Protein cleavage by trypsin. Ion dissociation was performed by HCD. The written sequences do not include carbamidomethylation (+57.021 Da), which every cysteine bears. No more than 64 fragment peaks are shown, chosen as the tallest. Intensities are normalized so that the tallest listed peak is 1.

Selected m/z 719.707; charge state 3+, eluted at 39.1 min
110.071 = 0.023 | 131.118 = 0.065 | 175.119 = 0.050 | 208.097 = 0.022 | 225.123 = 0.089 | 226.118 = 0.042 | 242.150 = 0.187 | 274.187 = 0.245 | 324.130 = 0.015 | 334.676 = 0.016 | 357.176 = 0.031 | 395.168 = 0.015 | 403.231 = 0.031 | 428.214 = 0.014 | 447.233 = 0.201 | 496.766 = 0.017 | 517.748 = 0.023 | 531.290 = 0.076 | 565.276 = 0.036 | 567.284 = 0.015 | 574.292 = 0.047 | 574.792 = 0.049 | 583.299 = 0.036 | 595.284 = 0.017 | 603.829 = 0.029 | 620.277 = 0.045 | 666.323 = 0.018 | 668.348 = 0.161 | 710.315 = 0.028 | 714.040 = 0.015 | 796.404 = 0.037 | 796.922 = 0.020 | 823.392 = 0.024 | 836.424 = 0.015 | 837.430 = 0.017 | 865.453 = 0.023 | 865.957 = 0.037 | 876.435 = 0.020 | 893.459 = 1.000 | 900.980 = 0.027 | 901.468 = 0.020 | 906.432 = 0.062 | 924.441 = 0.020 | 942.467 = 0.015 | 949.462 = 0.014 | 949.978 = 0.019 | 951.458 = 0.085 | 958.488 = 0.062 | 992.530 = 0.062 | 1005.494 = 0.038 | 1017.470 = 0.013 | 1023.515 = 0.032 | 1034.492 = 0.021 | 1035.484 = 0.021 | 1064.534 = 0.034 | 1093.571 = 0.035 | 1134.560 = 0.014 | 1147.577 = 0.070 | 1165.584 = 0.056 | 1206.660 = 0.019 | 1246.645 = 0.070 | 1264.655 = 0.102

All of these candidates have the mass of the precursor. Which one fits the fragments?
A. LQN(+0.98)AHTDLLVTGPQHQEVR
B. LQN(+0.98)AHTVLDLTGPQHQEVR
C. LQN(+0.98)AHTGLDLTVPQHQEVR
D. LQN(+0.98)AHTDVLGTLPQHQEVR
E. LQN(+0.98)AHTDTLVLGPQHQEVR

The peptide is LQN(+0.98)AHTGLDLTVPQHQEVR (C). The number of matched b and y ions is 20 for A, 20 for B, 30 for C, 20 for D and 20 for E.

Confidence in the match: 0.99
Identified fragments: 110.07 (H immonium), 175.12 (y1+), 225.12 (b2-NH3+), 226.12 (internal PQ), 242.15 (b2+), 274.19 (y2+), 324.13 (internal N(+0.98)AH), 334.68 (y5++), 357.18 (b3+), 395.17 (internal HQE), 403.23 (y3+), 428.21 (b4+), 447.23 (y7++), 496.77 (y8++), 531.29 (y4+), 565.28 (b5+), 574.29 (b11-H2O++), 574.79 (b11-H2O++ iso1), 583.30 (b11++), 603.83 (y10++), 620.28 (internal PQHQE), 666.32 (b6+), 668.35 (y5+), 714.04 (parent-NH3+++), 796.40 (y6+), 796.92 (y14++), 836.42 (b8+), 865.45 (y15++), 865.96 (y15++ iso1), 876.44 (y7-NH3+), 893.46 (y7+), 900.98 (y16++), 942.47 (b17++), 949.98 (y17-NH3++), 951.46 (b9+), 958.49 (y17++), 992.53 (y8+), 1064.53 (b10+), 1093.57 (y9+), 1147.58 (b11-H2O+), 1165.58 (b11+), 1206.66 (y10+), 1246.65 (b12-H2O+), 1264.66 (b12+)